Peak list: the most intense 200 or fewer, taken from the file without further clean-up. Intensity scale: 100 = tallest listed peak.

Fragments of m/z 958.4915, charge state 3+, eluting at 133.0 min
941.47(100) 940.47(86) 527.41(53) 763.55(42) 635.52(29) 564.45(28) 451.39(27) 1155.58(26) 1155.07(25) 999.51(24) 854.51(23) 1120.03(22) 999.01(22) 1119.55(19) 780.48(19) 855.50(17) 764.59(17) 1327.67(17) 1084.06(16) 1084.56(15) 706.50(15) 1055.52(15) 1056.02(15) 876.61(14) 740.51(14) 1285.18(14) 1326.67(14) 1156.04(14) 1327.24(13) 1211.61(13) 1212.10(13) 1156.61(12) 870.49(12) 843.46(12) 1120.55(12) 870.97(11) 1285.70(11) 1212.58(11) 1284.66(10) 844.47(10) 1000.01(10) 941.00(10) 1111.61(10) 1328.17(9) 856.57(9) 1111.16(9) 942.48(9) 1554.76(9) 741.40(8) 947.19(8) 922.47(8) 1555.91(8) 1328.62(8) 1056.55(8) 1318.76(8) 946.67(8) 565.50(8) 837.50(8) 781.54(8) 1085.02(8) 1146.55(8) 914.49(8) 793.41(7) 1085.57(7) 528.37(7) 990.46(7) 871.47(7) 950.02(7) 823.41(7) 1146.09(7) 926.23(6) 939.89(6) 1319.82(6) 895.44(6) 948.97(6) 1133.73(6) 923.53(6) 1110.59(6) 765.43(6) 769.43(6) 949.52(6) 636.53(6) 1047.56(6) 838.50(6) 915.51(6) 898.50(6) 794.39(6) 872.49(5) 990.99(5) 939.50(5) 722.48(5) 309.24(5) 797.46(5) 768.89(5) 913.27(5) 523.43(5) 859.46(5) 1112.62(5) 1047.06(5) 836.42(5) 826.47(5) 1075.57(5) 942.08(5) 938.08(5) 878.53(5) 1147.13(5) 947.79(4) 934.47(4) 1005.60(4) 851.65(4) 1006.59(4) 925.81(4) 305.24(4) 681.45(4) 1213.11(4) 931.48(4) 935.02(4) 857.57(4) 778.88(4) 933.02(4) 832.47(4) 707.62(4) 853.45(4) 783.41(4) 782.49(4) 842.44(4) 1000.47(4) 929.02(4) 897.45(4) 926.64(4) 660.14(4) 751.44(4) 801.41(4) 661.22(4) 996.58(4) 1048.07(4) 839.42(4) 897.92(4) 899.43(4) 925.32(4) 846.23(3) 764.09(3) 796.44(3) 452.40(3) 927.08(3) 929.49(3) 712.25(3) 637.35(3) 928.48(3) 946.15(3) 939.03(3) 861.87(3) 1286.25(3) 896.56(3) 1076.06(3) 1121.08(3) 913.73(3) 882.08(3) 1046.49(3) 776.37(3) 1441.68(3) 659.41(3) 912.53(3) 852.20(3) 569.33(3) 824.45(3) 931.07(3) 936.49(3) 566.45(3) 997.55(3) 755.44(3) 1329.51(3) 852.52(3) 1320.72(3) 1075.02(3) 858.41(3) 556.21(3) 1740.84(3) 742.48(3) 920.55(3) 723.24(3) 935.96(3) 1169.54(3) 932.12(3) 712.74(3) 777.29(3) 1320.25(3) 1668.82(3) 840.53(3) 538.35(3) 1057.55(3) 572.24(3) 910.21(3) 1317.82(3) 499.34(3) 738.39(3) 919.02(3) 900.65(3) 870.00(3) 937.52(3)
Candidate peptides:
1) (itraq8)-AFSAVDTDGN(deam)GTIN(deam)AQELGAALK(itraq8)	0.45
2) (itraq8)-AFSAVDTDGN(deam)GTINAQELGAALK(itraq8) selected as M+1	0.35
3) (itraq8)-AFSAVDTDGN(deam)GTINAQ(deam)ELGAALK(itraq8)	0.05
Protein's organism: Homo sapiens | Precursor neutral mass: 2872.453 Da
Labelled peaks, taking the likeliest candidate: 451.39 is y1, 452.40 is y1 iso1, 523.43 is b2, 564.45 is y2, 565.50 is y2 iso1, 635.52 is y3, 636.53 is y3 iso1, 681.45 is b4, 706.50 is y4, 707.62 is y4 iso1, 763.55 is y5, 780.48 is b5, 781.54 is b5 iso1, 870.97 is b15 2+, 876.61 is y6, 895.44 is b6, 896.56 is b6 iso1, 996.58 is b7, 999.51 is b17 2+, 1005.60 is y7, 1056.02 is b18 2+, 1084.56 is b19 2+, 1111.16 is b20-H2O 2+, 1111.61 is b8, 1112.62 is b8 iso1, 1120.03 is b20 2+, 1133.73 is y8, 1155.58 is b21 2+, 1212.10 is b22 2+, 1441.68 is b12, 1554.76 is b13, 1555.91 is b13 iso1, 1740.84 is b15

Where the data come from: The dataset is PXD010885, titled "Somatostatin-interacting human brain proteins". The analysed material came from Homo sapiens. Experimental condition: material: brain frontal lobe extract; clinical group: non-dementia postmortem; extract: streptavidin affinity capture eluate with biotinylated somatostatin peptide baits; mixed baits: SST28, SST14, SST14Δ7–10 control. The protease here was trypsin. MS/MS on Orbitrap Fusion ETD, fragmentation by CID. Fragments were measured at unit resolution, so match them within 0.5 m/z.